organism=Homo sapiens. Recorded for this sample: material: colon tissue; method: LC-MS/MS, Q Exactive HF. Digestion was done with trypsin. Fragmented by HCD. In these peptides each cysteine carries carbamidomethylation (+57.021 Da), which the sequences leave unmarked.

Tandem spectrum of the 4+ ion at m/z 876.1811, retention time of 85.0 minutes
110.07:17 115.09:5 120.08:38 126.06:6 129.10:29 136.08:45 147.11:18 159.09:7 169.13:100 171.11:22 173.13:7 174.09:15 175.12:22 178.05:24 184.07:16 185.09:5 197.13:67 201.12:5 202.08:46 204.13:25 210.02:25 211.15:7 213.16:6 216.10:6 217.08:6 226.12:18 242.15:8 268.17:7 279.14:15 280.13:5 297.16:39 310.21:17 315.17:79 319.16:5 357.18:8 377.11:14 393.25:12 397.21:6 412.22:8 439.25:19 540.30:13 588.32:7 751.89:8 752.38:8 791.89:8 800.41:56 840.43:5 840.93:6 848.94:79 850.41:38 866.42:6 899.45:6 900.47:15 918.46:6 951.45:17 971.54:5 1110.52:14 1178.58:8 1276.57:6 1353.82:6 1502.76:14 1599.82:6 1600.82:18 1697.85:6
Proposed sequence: NSLPVPVLETYNTCDTPPPLNNLTPYRDDGK picked at isotope +1 (prob. 0.90)
Mods: only the fixed ones; Molecular formula: C153H238N40O52S; Monoisotopic mass: 3499.6929 Da; Neutral mass: 3500.695 Da (M+1 peak); Residues whose order the peaks leave open: N1-S2, V5-E9, T10-D15, P19-N21, N22-L23, P25-D28
Peak assignments: 129.10 -> y1-18, 136.08 -> immonium Y, 147.11 -> y1, 169.13 -> int. PV-28, 173.13 -> int. SL-28, 174.09 -> a2, 184.07 -> b2-18, 197.13 -> int. PV, 201.12 -> int. SL, 202.08 -> b2, 204.13 -> y2, 211.15 -> int. LP, 213.16 -> int. VL, 216.10 -> int. NT, 217.08 -> int. DT, 297.16 -> b3-18, 310.21 -> int. LPV, 315.17 -> b3, 319.16 -> y3, 377.11 -> int. TCD, 393.25 -> int. PVPV, 412.22 -> b4, 439.25 -> int. PVLE, 540.30 -> int. PVLET, 751.89 -> y13^2+, 791.89 -> y14-17^2+, 800.41 -> y14^2+, 840.43 -> y15-17^2+, 840.93 -> y15-17^2+ isotope, 848.94 -> y15^2+, 850.41 -> y7, 899.45 -> y16^2+, 951.45 -> y8, 1178.58 -> y10, 1276.57 -> y22^2+, 1502.76 -> y13, 1599.82 -> y14, 1600.82 -> y14 isotope